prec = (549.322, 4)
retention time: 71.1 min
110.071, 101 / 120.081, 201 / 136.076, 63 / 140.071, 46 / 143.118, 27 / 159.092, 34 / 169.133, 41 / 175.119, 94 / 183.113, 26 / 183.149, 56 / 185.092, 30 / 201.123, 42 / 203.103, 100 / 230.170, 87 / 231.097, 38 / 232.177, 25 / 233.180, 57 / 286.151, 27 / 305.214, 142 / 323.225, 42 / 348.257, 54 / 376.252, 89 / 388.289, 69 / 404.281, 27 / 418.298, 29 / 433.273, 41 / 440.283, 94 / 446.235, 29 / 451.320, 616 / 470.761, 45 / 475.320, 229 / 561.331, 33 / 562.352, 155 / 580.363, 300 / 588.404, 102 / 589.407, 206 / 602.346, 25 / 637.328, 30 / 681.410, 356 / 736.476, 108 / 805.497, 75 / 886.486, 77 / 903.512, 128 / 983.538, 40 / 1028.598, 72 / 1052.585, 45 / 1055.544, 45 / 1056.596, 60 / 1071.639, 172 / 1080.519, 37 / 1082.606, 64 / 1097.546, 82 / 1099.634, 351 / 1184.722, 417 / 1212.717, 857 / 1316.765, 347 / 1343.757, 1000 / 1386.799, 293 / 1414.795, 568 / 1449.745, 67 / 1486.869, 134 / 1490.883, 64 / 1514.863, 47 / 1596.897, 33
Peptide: [TMTpro]-QQWRPVLMAVTEK[TMTpro]
Assignment confidence: high, 99%
Modifications: a TMTpro tag on the N-terminus and a TMTpro tag on K13 | Elemental formula: C87[13C]14H166N22[15N]4O25S | Share of listed intensity explained: 65% | Cleavages seen: 10 of 12 | Observed mass: 2193.259 Da
Annotated peaks:
110.071, 101 none / 120.081, 201 none / 136.076, 63 none / 140.071, 46 none / 143.118, 27 none / 159.092, 34 imm. W / 169.133, 41 none / 175.119, 94 none / 183.113, 26 int. VT-H2O / 183.149, 56 none / 185.092, 30 none / 201.123, 42 int. VT / 203.103, 100 int. TE-CO / 230.170, 87 none / 231.097, 38 int. TE / 232.177, 25 none / 233.180, 57 none / 286.151, 27 none / 305.214, 142 cleaved tag / 323.225, 42 none / 348.257, 54 none / 376.252, 89 none / 388.289, 69 none / 404.281, 27 none / 418.298, 29 none / 433.273, 41 b1 / 440.283, 94 none / 446.235, 29 none / 451.320, 616 y1 / 470.761, 45 none / 475.320, 229 none / 561.331, 33 b2 / 562.352, 155 y2-H2O / 580.363, 300 y2 / 588.404, 102 none / 589.407, 206 none / 602.346, 25 none / 637.328, 30 none / 681.410, 356 y3 / 736.476, 108 none / 805.497, 75 none / 886.486, 77 b4-NH3 / 903.512, 128 b4 / 983.538, 40 b5-NH3 / 1028.598, 72 none / 1052.585, 45 none / 1055.544, 45 none / 1056.596, 60 none / 1071.639, 172 a6 / 1080.519, 37 none / 1082.606, 64 b6-NH3 / 1097.546, 82 none / 1099.634, 351 b6 / 1184.722, 417 a7 / 1212.717, 857 b7 / 1316.765, 347 none / 1343.757, 1000 b8 / 1386.799, 293 a9 / 1414.795, 568 b9 / 1449.745, 67 none / 1486.869, 134 none / 1490.883, 64 none / 1514.863, 47 none / 1596.897, 33 b11-H2O

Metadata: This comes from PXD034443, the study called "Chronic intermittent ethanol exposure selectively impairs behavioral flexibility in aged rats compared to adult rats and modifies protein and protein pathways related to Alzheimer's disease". Material from Rattus norvegicus was analysed. The sample: material: hippocampus; time: aged (70 weeks old at start); tmt mix: ethanol gavage and water gavage rats; fraction: 5. Peptides were produced with trypsin as the protease. Note that the instrument was Q Exactive HF.